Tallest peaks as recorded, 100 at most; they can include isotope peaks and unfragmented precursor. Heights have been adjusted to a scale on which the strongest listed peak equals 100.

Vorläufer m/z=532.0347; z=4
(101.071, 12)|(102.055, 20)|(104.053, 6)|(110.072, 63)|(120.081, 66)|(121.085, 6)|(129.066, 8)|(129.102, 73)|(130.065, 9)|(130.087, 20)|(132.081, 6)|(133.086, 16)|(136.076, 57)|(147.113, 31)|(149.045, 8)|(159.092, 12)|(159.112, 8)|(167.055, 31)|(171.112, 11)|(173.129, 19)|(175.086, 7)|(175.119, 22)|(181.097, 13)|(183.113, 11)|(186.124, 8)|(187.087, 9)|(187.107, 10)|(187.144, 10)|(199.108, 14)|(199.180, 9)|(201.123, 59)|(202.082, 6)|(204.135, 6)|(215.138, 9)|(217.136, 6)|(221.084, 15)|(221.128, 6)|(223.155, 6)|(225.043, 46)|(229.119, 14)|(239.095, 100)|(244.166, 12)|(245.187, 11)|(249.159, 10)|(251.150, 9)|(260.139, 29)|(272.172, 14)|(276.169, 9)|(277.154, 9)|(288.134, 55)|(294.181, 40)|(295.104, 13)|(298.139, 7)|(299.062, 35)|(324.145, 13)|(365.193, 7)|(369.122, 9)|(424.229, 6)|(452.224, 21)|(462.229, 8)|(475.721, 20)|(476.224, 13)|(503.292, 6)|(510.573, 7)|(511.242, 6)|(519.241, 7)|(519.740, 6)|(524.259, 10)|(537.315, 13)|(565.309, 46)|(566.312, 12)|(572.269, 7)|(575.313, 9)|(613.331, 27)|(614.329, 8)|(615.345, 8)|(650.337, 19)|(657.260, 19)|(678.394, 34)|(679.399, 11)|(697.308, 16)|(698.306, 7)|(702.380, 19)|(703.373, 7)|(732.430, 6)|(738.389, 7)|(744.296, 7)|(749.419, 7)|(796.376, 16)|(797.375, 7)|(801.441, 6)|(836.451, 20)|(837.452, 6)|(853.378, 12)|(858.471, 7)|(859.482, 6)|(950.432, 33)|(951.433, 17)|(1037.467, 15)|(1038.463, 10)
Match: ISNLHILPTVSPGSHYDFK
Assignment confidence: confident, 99%
Mods: none
Theoretical neutral mass: 2124.1004 Da
Precursor error: +4.4 ppm
From protein: Nucleoporin Nup188 (Nup188, A0A0B4K859)
Precursor neutral mass: 2124.110 Da
What each peak is: 147.113 -> y1 | 294.181 -> y2 | 572.269 -> y4 | 853.378 -> y7 | 950.432 -> y8 | 475.721 -> y8²⁺ | 1037.467 -> y9 | 519.241 -> y9²⁺ | 201.123 -> b2 | 565.309 -> b5 | 678.394 -> b6 | 129.102 -> y1-H2O | 130.087 -> y1-NH3 | 276.169 -> y2-H2O | 277.154 -> y2-NH3 | 183.113 -> b2-H2O | 298.139 -> b3-NH3 | 173.129 -> a2 | 537.315 -> a5 | 365.193 -> int NLH | 452.224 -> int SNLH | 657.260 -> int PGSHYD | 110.072 -> Imm-H | 120.081 -> Imm-F | 136.076 -> Imm-Y | 121.085 -> Imm-F iso1 | 476.224 -> y8²⁺ iso1 | 519.740 -> y9²⁺ iso1 | 566.312 -> b5 iso1 | 679.399 -> b6 iso1 | 951.433 -> y8 iso1 | 1038.463 -> y9 iso1

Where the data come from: Organism(s): Drosophila melanogaster. Peptides were produced with trypsin as the protease. Fragmentation was carried out by HCD, with Q Exactive as the instrument.